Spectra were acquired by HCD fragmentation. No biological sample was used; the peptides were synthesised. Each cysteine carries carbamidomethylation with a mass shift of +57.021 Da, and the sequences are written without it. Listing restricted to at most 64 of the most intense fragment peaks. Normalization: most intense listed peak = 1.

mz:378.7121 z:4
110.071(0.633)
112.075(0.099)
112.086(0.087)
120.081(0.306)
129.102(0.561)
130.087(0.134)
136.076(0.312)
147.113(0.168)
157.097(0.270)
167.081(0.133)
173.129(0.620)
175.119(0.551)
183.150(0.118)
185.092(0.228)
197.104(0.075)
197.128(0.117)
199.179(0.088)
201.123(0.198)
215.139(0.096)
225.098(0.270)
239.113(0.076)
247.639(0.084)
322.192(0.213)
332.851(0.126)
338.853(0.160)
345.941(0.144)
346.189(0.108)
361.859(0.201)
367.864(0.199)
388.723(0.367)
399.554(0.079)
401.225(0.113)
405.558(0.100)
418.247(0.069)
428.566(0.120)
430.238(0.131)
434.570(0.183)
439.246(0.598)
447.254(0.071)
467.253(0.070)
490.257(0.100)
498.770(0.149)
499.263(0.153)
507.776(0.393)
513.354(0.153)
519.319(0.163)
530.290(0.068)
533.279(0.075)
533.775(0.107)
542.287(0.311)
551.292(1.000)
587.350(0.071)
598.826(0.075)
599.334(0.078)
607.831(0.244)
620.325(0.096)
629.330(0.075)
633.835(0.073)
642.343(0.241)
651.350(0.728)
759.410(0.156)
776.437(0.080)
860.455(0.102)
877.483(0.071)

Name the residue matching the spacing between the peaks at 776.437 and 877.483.
It works out to 101.046, which fits threonine (T) (residue mass 101.048).

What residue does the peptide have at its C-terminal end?
Arginine, R.

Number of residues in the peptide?
It contains 14 residues.

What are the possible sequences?
LPSLSHTGTTVSRR, probability 99%

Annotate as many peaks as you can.
y10++ (551.292) | y12++ (651.350) | imm(H) (110.071) | internal SL-CO (173.129) | y8++ (439.246) | y1+ (175.119) | y9++ (507.776) | y7++ (388.723) | y10-H2O++ (542.287) | internal PS-CO (157.097) | internal SH (225.098) | y11++ (607.831) | y12-H2O++ (642.343) | internal PS (185.092) | y10+++ (367.864) | internal SL (201.123) | y12+++ (434.570) | y9+++ (338.853) | y7-NH3+ (759.410) | y9-NH3++ (499.263) | y9-H2O++ (498.770) | internal PS-H2O (167.081) | y8-H2O++ (430.238) | a2+ (183.150) | y3-NH3+ (401.225) | y8-NH3+ (860.455) | y11+++ (405.558) | imm(R-NH3) (112.086) | y7+ (776.437) | y11-H2O++ 13C (599.334) | internal HT (239.113) | internal SH-CO (197.104) | y11-H2O++ (598.826) | y8+ (877.483)

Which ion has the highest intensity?
At m/z 551.292: y10++, corresponding to the last 10 residues (SHTGTTVSRR), charge 2+.